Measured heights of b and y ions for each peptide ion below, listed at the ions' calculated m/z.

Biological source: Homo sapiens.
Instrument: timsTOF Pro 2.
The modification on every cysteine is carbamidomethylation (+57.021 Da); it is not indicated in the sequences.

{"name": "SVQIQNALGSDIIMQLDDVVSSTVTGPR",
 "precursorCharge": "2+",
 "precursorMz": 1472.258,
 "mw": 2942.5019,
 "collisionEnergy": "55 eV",
 "ms2": [[329.193, 952, "y3"], [430.241, 325, "y4"], [529.309, 952, "y5"], [556.309, 771, "b5"], [630.357, 506, "y6"], [670.352, 120, "b6"], [717.389, 940, "y7"], [741.389, 542, "b7"], [804.421, 590, "y8"], [854.473, 795, "b8"], [903.489, 253, "y9"], [998.527, 241, "b10"], [1117.585, 253, "y11"], [1226.638, 325, "b12"], [1339.722, 265, "b13"], [1473.754, 1000, "y14"]]}

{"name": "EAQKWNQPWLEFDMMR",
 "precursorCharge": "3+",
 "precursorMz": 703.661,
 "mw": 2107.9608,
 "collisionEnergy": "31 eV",
 "ms2": [[306.159, 144, "y2"], [329.146, 490, "b3"], [437.200, 250, "y3"], [443.214, 577, "b7++"], [457.241, 212, "b4"], [471.215, 711, "y7++"], [491.741, 481, "b8++"], [552.227, 385, "y4"], [564.254, 644, "y8++"], [584.780, 442, "b9++"], [612.781, 1000, "y9++"], [641.322, 96, "b10++"], [643.320, 298, "b5"], [699.295, 212, "y5"], [705.844, 96, "b11++"], [757.363, 212, "b6"], [826.871, 404, "y12++"], [828.338, 702, "y6"], [885.421, 635, "b7"], [941.422, 414, "y7"], [1127.501, 96, "y8"], [1168.553, 106, "b9"], [1224.554, 452, "y9"], [1352.613, 250, "y10"]]}

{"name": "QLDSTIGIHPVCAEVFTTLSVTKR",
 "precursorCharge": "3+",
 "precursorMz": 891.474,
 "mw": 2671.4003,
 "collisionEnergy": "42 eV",
 "ms2": [[242.150, 436, "b2"], [352.227, 358, "y6++"], [357.177, 309, "b3"], [402.751, 552, "y7++"], [404.262, 643, "y3"], [444.209, 497, "b4"], [453.274, 503, "y8++"], [503.330, 267, "y4"], [526.809, 455, "y9++"], [545.257, 563, "b5"], [576.343, 339, "y10++"], [590.362, 582, "y5"], [640.864, 315, "y11++"], [658.341, 358, "b6"], [661.332, 273, "b12++"], [676.383, 345, "y12++"], [696.851, 176, "b13++"], [703.446, 697, "y6"], [715.362, 339, "b7"], [756.398, 260, "y13++"], [761.372, 242, "b14++"], [804.494, 655, "y7"], [805.932, 139, "y14++"], [810.906, 133, "b15++"], [854.459, 540, "y15++"], [905.541, 812, "y8"], [922.988, 430, "y16++"], [965.505, 376, "b9"], [979.530, 176, "y17++"], [1008.041, 479, "y18++"], [1052.610, 1000, "y9"], [1064.583, 339, "y19++"], [1115.107, 206, "y20++"], [1151.678, 333, "y10"], [1158.623, 303, "y21++"], [1161.626, 79, "b11"], [1216.136, 424, "y22++"], [1272.678, 127, "y23++"], [1280.721, 224, "y11"], [1351.758, 151, "y12"], [1392.694, 121, "b13"], [1511.789, 158, "y13"], [1610.857, 182, "y14"]]}

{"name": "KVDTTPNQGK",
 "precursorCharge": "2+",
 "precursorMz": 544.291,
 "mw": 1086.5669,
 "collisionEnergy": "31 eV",
 "ms2": [[332.193, 288, "y3"], [444.245, 195, "b4"], [543.289, 915, "y5"], [545.293, 203, "b5"], [642.346, 432, "b6"], [644.336, 441, "y6"], [745.384, 212, "y7"], [756.389, 93, "b7"], [860.411, 627, "y8"], [941.469, 195, "b9"], [959.479, 1000, "y9"]]}

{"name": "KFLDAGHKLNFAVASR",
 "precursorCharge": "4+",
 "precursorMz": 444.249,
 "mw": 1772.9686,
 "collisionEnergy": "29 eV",
 "ms2": [[262.151, 281, "y2"], [333.188, 450, "y3"], [389.255, 108, "b3"], [432.257, 1000, "y4"], [449.251, 186, "b8++"], [503.294, 333, "y5"], [503.296, 294, "y9++"], [504.282, 493, "b4"], [505.793, 333, "b9++"], [562.814, 108, "b10++"], [632.340, 190, "b6"], [650.362, 303, "y6"], [764.405, 95, "y7"], [769.399, 208, "b7"], [877.489, 43, "y8"], [1005.584, 48, "y9"]]}

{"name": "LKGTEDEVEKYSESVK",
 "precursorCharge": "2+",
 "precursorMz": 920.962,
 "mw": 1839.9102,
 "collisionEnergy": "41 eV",
 "ms2": [[242.186, 379, "b2"], [333.213, 515, "y3"], [462.256, 939, "y4"], [549.288, 636, "y5"], [644.325, 591, "b6"], [712.351, 849, "y6"], [773.368, 151, "b7"], [840.446, 667, "y7"], [872.436, 167, "b8"], [1001.479, 1000, "b9"], [1068.557, 712, "y9"], [1129.573, 818, "b10"], [1312.627, 439, "y11"], [1441.669, 303, "y12"], [1595.744, 667, "b14"], [1599.738, 500, "y14"]]}

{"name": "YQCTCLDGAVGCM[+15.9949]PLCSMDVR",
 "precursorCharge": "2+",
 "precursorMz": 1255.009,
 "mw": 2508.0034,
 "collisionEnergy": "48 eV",
 "ms2": [[553.208, 394, "b4"], [607.287, 1000, "y5"], [767.317, 591, "y6"], [941.349, 338, "b7"], [977.454, 620, "y8"], [1168.476, 465, "b10"], [1225.498, 141, "b11"], [1284.520, 986, "y10"], [1341.542, 169, "y11"], [1440.610, 141, "y12"], [1568.669, 662, "y14"], [1683.696, 324, "y15"]]}

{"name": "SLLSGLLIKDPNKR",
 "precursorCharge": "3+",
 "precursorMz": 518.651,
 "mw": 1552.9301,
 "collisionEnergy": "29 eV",
 "ms2": [[379.219, 134, "y6++"], [435.761, 165, "y7++"], [492.303, 121, "y8++"], [514.310, 1000, "y4"], [548.846, 94, "y9++"], [571.345, 54, "b6"], [577.356, 232, "y10++"], [620.872, 362, "y11++"], [626.369, 45, "b12++"], [629.337, 205, "y5"], [677.414, 683, "y12++"], [757.432, 245, "y6"], [870.516, 491, "y7"], [983.600, 210, "y8"]]}

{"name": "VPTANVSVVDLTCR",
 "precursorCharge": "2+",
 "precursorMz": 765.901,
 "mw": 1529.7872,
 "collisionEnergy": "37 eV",
 "ms2": [[197.128, 59, "b2"], [298.176, 186, "b3"], [335.150, 61, "y2"], [369.213, 242, "b4"], [436.197, 177, "y3"], [483.256, 713, "b5"], [549.281, 422, "y4"], [582.325, 567, "b6"], [664.308, 349, "y5"], [669.357, 163, "b7"], [763.377, 454, "y6"], [768.425, 89, "b8"], [862.445, 232, "y7"], [867.493, 88, "b9"], [949.477, 1000, "y8"], [982.520, 75, "b10"], [1048.546, 297, "y9"], [1095.604, 18, "b11"], [1162.589, 207, "y10"], [1196.652, 17, "b12"], [1233.626, 125, "y11"], [1334.673, 222, "y12"], [1356.683, 8, "b13"], [1431.726, 56, "y13"]]}

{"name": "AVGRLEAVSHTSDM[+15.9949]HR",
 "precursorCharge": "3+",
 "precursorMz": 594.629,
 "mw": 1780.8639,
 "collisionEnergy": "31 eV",
 "ms2": [[228.134, 343, "b3"], [312.178, 457, "y2"], [349.203, 457, "b7++"], [384.235, 95, "b4"], [442.253, 343, "b9++"], [450.193, 590, "y7++"], [459.213, 457, "y3"], [493.709, 524, "y8++"], [510.783, 257, "b10++"], [561.307, 219, "b11++"], [574.240, 457, "y4"], [626.362, 248, "b6"], [661.272, 248, "y5"], [662.336, 533, "b13++"], [697.399, 1000, "b7"], [735.854, 514, "b14++"], [762.320, 305, "y6"], [796.468, 486, "b8"], [806.386, 562, "y14++"], [883.500, 124, "b9"], [899.379, 352, "y7"]]}

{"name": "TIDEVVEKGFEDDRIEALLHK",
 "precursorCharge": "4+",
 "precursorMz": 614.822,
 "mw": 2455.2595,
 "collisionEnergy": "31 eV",
 "ms2": [[284.172, 99, "y2"], [330.166, 458, "b3"], [397.256, 466, "y3"], [486.256, 313, "b9++"], [547.819, 1000, "y9++"], [581.377, 366, "y5"], [669.854, 359, "y11++"], [681.825, 198, "b12++"], [710.420, 84, "y6"], [743.388, 99, "y12++"], [771.899, 656, "y13++"], [835.947, 496, "y14++"], [900.468, 489, "y15++"], [950.002, 313, "y16++"], [999.536, 237, "y17++"], [1030.513, 168, "b18++"], [1209.659, 160, "y10"]]}

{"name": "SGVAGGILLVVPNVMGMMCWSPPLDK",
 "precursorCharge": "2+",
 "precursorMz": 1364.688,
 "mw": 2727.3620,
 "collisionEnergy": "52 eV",
 "ms2": [[542.293, 232, "b7"], [569.329, 214, "y5"], [655.377, 196, "b8"], [656.361, 1000, "y6"], [768.461, 821, "b9"], [867.530, 375, "b10"], [966.598, 464, "b11"]]}

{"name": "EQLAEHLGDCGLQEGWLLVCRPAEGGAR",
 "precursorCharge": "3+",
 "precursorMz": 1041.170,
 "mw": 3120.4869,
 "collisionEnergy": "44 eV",
 "ms2": [[371.193, 383, "b3"], [442.230, 383, "b4"], [487.235, 148, "y9++"], [657.331, 296, "y7"], [708.331, 1000, "b6"], [821.415, 802, "b7"], [878.437, 148, "b8"], [899.954, 815, "y16++"], [993.464, 519, "b9"], [1065.023, 148, "y19++"], [1122.536, 271, "y20++"], [1151.047, 123, "y21++"], [1207.589, 284, "y22++"], [1340.640, 395, "y24++"], [1376.158, 642, "y25++"], [1432.700, 370, "y26++"]]}